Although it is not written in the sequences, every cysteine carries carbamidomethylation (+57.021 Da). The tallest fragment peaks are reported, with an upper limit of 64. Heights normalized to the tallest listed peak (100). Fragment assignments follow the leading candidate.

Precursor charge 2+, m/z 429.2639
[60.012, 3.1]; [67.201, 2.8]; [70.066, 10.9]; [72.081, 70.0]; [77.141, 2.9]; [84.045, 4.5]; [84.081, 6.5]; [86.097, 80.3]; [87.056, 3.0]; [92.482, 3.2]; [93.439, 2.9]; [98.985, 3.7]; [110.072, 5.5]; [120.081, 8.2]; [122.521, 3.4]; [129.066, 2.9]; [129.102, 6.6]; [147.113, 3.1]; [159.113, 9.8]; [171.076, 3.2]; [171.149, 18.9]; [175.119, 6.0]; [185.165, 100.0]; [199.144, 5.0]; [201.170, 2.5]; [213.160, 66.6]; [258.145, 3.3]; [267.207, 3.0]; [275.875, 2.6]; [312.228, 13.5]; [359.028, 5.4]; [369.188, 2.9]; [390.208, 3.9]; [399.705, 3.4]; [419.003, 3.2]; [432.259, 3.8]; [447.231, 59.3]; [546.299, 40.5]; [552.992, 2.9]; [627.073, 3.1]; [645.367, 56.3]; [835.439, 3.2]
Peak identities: y1 +R = 175.119 | y4 +AGS = 390.208 | y5 +G = 447.231 | y6 +V = 546.299 | y7 +V = 645.367 | b2 +VI = 213.160 | b3 +V = 312.228 | a2 = 185.165 | GA internal = 129.066 | VV-CO internal = 171.149 | VV internal = 199.144 | imm(V) = 72.081 | imm(L/I) = 86.097
Plausible peptides: {"VIVVGAGSR": "99%"}
PTMs: none | Error: +0.2 ppm | Explained intensity: 81% | Bond coverage: 5 of 8 | Organism: Dicentrarchus labrax | Order not fixed by the main ion series: V1-I2, A6-S8

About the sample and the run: Source organism: Dicentrarchus labrax. The sample: material: liver; time: 85 days of feeding. Protease: trypsin. MS instrument: Q Exactive.